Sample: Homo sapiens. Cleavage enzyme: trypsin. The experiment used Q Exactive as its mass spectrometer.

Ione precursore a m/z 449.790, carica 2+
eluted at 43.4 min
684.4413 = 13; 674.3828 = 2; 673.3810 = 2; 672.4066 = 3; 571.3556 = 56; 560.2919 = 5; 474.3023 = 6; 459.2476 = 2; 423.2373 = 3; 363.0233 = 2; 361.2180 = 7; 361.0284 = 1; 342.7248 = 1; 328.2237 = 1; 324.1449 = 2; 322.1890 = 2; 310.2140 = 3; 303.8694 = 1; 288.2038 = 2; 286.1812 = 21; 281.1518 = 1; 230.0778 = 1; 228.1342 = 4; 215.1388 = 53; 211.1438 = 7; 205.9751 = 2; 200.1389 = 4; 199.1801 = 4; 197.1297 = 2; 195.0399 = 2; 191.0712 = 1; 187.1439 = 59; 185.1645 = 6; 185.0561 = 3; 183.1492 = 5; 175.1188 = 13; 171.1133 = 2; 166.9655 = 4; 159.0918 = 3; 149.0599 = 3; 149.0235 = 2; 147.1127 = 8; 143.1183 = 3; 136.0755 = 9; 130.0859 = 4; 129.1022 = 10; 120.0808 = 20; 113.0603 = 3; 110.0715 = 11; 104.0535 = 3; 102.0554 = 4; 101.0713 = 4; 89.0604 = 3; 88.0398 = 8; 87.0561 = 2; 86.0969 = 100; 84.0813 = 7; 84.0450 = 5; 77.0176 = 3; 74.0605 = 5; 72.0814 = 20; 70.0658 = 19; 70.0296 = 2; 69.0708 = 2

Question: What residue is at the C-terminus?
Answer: R, arginine.

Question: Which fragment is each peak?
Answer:
| m/z | ion |
|---|---|
| 86.0969 | Imm-L/I |
| 187.1439 | a2 |
| 571.3556 | y5 |
| 215.1388 | b2 |
| 286.1812 | y5(2+) |
| 72.0814 | Imm-V |
| 70.0658 | Imm-P |
| 175.1188 | y1 |
| 684.4413 | y6 |
| 211.1438 | int. LP |
| 361.2180 | y3 |
| 474.3023 | y4 |
| 183.1492 | int. LP-CO |
| 74.0605 | a1 |
| 310.2140 | b3-H2O |
| 197.1297 | b2-H2O |
| 342.7248 | y6(2+) |
| 328.2237 | b3 |

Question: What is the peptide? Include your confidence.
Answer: TLLPLVSR
ID confidence: high

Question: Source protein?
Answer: Collagen alpha-1(VII) chain (COL7A1, Q02388), residues 206 to 213.

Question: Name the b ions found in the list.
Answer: b2 and b3.